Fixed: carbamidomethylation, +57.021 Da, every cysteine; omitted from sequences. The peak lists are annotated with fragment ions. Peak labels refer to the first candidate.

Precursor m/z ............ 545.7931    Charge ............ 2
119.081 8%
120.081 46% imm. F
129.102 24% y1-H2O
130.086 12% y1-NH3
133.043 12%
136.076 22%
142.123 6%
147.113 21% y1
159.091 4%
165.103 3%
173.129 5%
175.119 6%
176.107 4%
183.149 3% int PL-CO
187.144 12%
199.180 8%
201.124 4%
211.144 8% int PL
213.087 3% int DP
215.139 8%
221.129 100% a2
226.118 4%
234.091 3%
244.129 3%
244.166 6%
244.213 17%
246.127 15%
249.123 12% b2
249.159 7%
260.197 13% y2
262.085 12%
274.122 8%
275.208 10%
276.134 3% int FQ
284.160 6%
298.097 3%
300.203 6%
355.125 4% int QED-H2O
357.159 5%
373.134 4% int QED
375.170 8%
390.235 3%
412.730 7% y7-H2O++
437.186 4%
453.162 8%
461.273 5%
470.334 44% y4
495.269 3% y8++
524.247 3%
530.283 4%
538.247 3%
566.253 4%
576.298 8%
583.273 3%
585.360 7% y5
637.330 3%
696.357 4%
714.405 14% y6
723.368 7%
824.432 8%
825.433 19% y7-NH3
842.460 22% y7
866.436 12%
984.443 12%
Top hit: TFQEDPLIK
Probability: 99%
Mods: none | Theoretical neutral mass: 1089.5706 Da | Precursor mass error: +0.9 ppm | Matched intensity: 55% | Bond coverage: 7 of 8 | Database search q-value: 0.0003 | Organism: Entamoeba histolytica
Likely also present: ITCLYCTFDADKK/3 at m/z 545.59, with b2 215.14, y2 275.21, b3 375.17, y3 390.24, y4 461.27, y5 576.30, y6 723.37, y8 984.44

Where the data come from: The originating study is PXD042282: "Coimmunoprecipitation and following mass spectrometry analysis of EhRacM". Sampled organism(s): Entamoeba histolytica HM-1:IMSS. Sample conditions: strain: HM-1:IMSS; material: trophozoites; genotype: HA-EhRacM overexpression; treatment: DSP crosslinking; medium: BIS medium; extract: anti-HA co-immunoprecipitation eluate. Cleaved with trypsin. MS instrument: Orbitrap Fusion Lumos.